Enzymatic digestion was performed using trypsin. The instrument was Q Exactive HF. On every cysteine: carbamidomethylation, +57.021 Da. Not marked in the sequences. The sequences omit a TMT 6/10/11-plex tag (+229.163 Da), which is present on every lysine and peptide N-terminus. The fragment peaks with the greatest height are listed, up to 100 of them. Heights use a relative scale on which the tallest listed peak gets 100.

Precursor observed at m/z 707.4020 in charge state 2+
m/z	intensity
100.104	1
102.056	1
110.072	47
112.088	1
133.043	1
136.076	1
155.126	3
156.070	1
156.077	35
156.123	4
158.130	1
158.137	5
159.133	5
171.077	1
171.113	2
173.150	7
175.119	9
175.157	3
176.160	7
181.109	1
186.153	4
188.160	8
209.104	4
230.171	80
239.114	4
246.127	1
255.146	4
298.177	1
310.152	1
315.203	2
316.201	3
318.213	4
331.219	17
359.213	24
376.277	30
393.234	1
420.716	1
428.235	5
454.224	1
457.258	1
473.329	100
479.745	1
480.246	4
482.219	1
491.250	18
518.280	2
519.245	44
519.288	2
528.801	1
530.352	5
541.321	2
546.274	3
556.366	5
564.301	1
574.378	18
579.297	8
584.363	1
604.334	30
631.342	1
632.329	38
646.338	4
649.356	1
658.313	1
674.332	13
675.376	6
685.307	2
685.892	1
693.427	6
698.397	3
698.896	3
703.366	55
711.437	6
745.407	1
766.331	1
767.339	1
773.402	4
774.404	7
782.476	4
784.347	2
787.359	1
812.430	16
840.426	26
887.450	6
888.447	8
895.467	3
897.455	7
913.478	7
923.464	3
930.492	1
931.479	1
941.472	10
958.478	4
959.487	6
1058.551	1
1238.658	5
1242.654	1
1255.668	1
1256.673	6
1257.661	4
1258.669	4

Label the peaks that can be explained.
imm. E at 102.056 | imm. H at 110.072 | imm. C(cam) at 133.043 | AH-CO internal at 181.109 | AH internal at 209.104 | whole tag at 230.171 | HT internal at 239.114 | AHT internal at 310.152 | a1 at 331.219 | b1 at 359.213 | y1 at 376.277 | b5++ at 420.716 | y2 at 473.329 | CLAH internal at 482.219 | a2 at 491.250 | b2 at 519.245 | y7-H2O++ at 519.288 | y3-H2O at 556.366 | y3 at 574.378 | a3 at 604.334 | b3 at 632.329 | a4 at 675.376 | y4-H2O at 693.427 | parent-H2O++ at 698.397 | parent-H2O++ M+1 at 698.896 | b4 at 703.366 | y4 at 711.437 | y5 at 782.476 | a5 at 812.430 | b5 at 840.426 | a6 at 913.478 | b6-H2O at 923.464 | b6 at 941.472

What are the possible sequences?
ECLAHTPK - 99%

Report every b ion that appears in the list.
b1, b2, b3, b4, b5 and b6.

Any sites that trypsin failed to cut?
No.

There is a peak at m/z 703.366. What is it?
Ion: b4. m/z: 703.366. Corresponds to the first 4 residues (ECLA), charge 1+.

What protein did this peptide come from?
Glutathione S-transferase omega-1 (Gsto1, O09131), residues 190 to 197.